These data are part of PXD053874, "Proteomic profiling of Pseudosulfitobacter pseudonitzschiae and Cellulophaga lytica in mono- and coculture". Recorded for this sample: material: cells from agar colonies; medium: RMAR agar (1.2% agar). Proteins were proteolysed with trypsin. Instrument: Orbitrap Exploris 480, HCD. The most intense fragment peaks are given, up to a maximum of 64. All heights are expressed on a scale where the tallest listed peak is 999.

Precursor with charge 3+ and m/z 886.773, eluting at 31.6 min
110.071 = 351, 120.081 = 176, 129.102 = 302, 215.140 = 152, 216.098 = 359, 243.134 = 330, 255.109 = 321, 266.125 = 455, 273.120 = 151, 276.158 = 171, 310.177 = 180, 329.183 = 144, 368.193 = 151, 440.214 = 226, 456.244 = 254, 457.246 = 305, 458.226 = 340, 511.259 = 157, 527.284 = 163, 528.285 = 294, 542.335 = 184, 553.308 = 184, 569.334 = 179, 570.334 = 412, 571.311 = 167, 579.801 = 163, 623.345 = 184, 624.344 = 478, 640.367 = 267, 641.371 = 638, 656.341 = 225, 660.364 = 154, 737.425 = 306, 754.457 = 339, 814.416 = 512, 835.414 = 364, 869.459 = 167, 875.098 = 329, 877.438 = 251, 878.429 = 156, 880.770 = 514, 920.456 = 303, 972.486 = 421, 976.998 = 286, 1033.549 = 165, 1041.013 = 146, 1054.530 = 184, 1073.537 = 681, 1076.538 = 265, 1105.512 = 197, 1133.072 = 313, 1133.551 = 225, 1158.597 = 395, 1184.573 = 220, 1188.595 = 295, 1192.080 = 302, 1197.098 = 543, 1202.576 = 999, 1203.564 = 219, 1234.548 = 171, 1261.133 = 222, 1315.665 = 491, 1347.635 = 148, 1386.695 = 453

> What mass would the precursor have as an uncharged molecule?
2657.297 Da, found by subtracting 1.00728 from the m/z and multiplying the difference by 3.

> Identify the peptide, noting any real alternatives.
HQQIATVFEKELENSEDRLDEK
ID confidence: 99%

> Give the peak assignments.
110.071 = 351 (imm. H), 120.081 = 176 (imm. F), 129.102 = 302 (y1-H2O), 215.140 = 152 (?), 216.098 = 359 (?), 243.134 = 330 (?), 255.109 = 321 (?), 266.125 = 455 (b2), 273.120 = 151 (?), 276.158 = 171 (y2), 310.177 = 180 (?), 329.183 = 144 (?), 368.193 = 151 (?), 440.214 = 226 (?), 456.244 = 254 (?), 457.246 = 305 (?), 458.226 = 340 (?), 511.259 = 157 (?), 527.284 = 163 (?), 528.285 = 294 (?), 542.335 = 184 (?), 553.308 = 184 (?), 569.334 = 179 (?), 570.334 = 412 (?), 571.311 = 167 (?), 579.801 = 163 (?), 623.345 = 184 (?), 624.344 = 478 (?), 640.367 = 267 (?), 641.371 = 638 (?), 656.341 = 225 (b11 2+), 660.364 = 154 (y5), 737.425 = 306 (?), 754.457 = 339 (?), 814.416 = 512 (?), 835.414 = 364 (?), 869.459 = 167 (?), 875.098 = 329 (?), 877.438 = 251 (?), 878.429 = 156 (?), 880.770 = 514 (p-H2O 3+), 920.456 = 303 (?), 972.486 = 421 (?), 976.998 = 286 (?), 1033.549 = 165 (?), 1041.013 = 146 (y17 2+), 1054.530 = 184 (b9), 1073.537 = 681 (?), 1076.538 = 265 (y18 2+), 1105.512 = 197 (y9), 1133.072 = 313 (y19 2+), 1133.551 = 225 (?), 1158.597 = 395 (?), 1184.573 = 220 (?), 1188.595 = 295 (y20-NH3 2+), 1192.080 = 302 (b20 2+), 1197.098 = 543 (y20 2+), 1202.576 = 999 (?), 1203.564 = 219 (?), 1234.548 = 171 (y10), 1261.133 = 222 (y21 2+), 1315.665 = 491 (?), 1347.635 = 148 (y11), 1386.695 = 453 (?)

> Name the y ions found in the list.
y2, y5, y9, y10, y11, y17, y18, y19, y20 and y21.

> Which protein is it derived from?
histidine kinase (Celly_2692, F0RAE6, Cellulophaga lytica), residues 394 to 415.

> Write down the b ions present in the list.
b2, b9, b11 and b20.

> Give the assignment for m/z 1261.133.
Assignment for m/z 1261.133: y21 2+, i.e. the last 21 residues (QQIATVFEKELENSEDRLDEK), charge 2+.